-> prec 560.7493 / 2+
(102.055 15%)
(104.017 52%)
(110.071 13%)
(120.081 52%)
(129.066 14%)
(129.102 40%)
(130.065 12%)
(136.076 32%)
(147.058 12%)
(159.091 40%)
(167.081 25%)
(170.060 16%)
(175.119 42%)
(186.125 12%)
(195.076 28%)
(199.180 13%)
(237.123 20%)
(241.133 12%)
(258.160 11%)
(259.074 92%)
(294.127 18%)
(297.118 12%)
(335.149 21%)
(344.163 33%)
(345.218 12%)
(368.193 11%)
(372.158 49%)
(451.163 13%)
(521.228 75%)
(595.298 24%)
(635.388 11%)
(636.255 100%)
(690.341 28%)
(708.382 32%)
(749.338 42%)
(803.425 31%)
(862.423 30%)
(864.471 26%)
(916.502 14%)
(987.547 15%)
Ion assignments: 175.119 y1 +R; 335.149 y2 +C[+57.0215]; 521.228 y3 +W; 636.255 y4 +D; 749.338 y5 +L; 862.423 y6 +L; 259.074 b2 +[-17.0265]-QM[+15.9949]; 372.158 b3 +L; 195.076 b2-CH4SO; 344.163 a3; 159.091 imm W
Rank 1: [-17.0265]-QM[+15.9949]LLDWC[+57.0215]R (almost certain, 99%)
Molecular formula: C48H73N13O14S2 | Calculated monoisotopic mass: 1119.4841 Da | Error: -0.1 ppm | Observed mass: 1119.484 Da | Order not shown by the fragments: Q1-M2

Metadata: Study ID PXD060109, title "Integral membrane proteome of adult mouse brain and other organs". Taxonomy: Mus musculus. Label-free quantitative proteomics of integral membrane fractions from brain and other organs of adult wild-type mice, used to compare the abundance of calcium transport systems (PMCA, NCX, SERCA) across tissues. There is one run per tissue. Digested with trypsin.